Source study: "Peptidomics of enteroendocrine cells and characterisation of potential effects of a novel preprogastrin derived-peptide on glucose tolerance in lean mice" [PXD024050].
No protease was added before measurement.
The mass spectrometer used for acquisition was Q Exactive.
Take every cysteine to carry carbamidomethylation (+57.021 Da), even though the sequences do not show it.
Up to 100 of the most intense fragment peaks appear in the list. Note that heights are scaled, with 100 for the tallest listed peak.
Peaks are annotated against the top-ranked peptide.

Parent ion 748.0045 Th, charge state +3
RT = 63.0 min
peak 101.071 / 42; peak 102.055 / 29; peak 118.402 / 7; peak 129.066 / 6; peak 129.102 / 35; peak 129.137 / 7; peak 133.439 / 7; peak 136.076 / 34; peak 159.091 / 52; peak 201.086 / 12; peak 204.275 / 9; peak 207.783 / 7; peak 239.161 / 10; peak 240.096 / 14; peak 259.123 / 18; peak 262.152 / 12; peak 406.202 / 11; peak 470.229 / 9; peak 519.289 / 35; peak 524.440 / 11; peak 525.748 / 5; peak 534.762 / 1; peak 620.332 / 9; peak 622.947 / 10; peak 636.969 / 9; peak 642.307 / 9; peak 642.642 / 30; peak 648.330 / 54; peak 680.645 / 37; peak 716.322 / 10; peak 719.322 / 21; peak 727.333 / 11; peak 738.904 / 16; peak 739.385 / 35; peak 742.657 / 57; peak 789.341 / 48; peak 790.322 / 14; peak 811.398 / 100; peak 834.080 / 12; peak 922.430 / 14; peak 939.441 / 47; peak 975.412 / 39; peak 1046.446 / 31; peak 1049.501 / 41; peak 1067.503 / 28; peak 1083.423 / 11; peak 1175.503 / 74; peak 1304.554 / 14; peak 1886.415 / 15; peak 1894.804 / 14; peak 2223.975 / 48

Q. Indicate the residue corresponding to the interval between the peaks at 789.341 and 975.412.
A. Delta = 186.071; match: tryptophan (W) (residue mass 186.079).

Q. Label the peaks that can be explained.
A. y2 +RS (262.15), y4 +KE (519.29), y5 +E (648.33), y6 +Y (811.40), y6²⁺ (406.20), y7 +Q (939.44), y7²⁺ (470.23), y8 +Q (1067.50), y11²⁺ +WAE (727.33), y15³⁺ (642.31), b7 (789.34), b8 +W (975.41), b9 +A (1046.45), b10 +E (1175.50), b12²⁺ +QQ (716.32), y7-NH3 (922.43), y8-H2O (1049.50), y8-NH3²⁺ (525.75), internal-AE (201.09), imm Q (101.07), imm E (102.06), imm Y (136.08), imm W (159.09)

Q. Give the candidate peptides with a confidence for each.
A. SDDDRVTWAEQQYEKERS (confident, 99%)